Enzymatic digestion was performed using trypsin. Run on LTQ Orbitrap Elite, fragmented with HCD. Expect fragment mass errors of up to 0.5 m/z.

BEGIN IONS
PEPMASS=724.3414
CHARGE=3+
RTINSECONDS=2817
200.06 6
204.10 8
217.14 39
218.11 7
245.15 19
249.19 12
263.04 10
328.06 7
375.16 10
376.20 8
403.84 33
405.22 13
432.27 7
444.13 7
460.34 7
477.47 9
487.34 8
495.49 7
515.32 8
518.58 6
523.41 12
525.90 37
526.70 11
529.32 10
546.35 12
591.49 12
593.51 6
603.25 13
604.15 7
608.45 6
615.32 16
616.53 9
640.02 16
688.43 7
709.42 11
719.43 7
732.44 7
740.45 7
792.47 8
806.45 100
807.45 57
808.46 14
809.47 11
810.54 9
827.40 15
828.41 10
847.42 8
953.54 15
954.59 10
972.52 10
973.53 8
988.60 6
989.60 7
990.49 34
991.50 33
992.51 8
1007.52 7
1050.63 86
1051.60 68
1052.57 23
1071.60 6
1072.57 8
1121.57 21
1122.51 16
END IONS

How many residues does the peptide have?
It has 19 residues.

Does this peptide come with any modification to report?
None to report.

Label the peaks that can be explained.
  200.06 b(2)
  204.10 y(2)
  403.84 y(7)^2
  432.27 y(4)
  477.47 y(8)^2
  525.90 y(9)^2
  529.32 y(5)-NH3
  546.35 y(5)
  591.49 y(10)^2
  709.42 y(6)
  740.45 b(7)
  806.45 y(7)
  807.45 y(7) isotope
  827.40 b(8)
  828.41 b(8) isotope
  953.54 y(8)
  954.59 y(8) isotope
  972.52 b(9)-H2O
  973.53 b(9)-H2O isotope
  990.49 b(9)
  1050.63 y(18)^2 or y(9)
  1121.57 b(10)
  1122.51 b(10) isotope

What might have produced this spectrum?
AKNPDDVSYMPFPYNIDGK (prob. 99%)

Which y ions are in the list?
y2, y4, y5, y6, y7, y8, y9 and y10.